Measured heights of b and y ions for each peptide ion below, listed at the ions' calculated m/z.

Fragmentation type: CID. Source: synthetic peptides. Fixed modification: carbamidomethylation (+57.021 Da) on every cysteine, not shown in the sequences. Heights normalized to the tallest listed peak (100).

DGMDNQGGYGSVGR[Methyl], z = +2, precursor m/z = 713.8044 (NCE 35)
246.156 14 y_2
304.096 3 b_3
345.224 10 y_3
419.123 8 b_4
432.257 14 y_4
447.725 1 y_9^2
489.278 65 y_5
504.746 3 y_10^2
533.166 8 b_5
562.260 7 y_11^2
627.780 12 y_12^2
652.341 22 y_6
656.291 6 y_13^2
661.225 21 b_6
709.363 8 y_7
766.384 100 y_8
775.268 3 b_8
894.443 23 y_9
938.331 15 b_9
995.352 5 b_10
1008.486 20 y_10
1082.384 5 b_11
1123.513 14 y_11
1181.453 9 b_12
1238.474 3 b_13

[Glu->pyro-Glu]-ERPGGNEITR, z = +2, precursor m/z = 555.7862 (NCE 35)
175.119 6 y_1
240.122 12 b_5^2
268.140 44 b_2
276.167 4 y_2
361.664 2 b_7^2
389.251 18 y_3
418.206 2 b_8^2
422.215 51 b_4
468.730 4 b_9^2
500.270 1 y_9^2
518.293 4 y_4
593.279 4 b_6
632.336 3 y_5
689.358 7 y_6
722.322 28 b_7
746.379 10 y_7
835.406 16 b_8
843.432 100 y_8
936.453 11 b_9

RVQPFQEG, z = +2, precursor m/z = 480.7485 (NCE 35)
205.082 10 y_2
241.148 2 b_4^2
256.177 3 b_2
314.682 5 b_5^2
333.140 6 y_3
378.711 8 b_6^2
384.235 100 b_3
443.233 74 b_7^2
577.262 81 y_5
628.357 14 b_5
705.320 2 y_6
756.415 39 b_6

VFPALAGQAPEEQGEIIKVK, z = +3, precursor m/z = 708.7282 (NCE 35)
247.144 5 b_2
528.318 5 b_5
599.355 12 b_6
600.444 5 y_5
635.356 5 y_11^2
670.875 8 y_12^2
763.415 33 y_14^2
798.933 18 y_15^2
855.472 10 b_9
890.994 5 y_17^2
940.002 100 b_18^2

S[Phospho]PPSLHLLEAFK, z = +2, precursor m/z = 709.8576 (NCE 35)
365.218 7 y_3
494.261 1 y_4
577.832 8 y_10^2
607.345 2 y_5
626.358 100 y_11^2
720.429 1 y_6
857.488 3 y_7
970.572 1 y_8
1054.497 2 b_9
1057.604 3 y_9
1154.657 1 y_10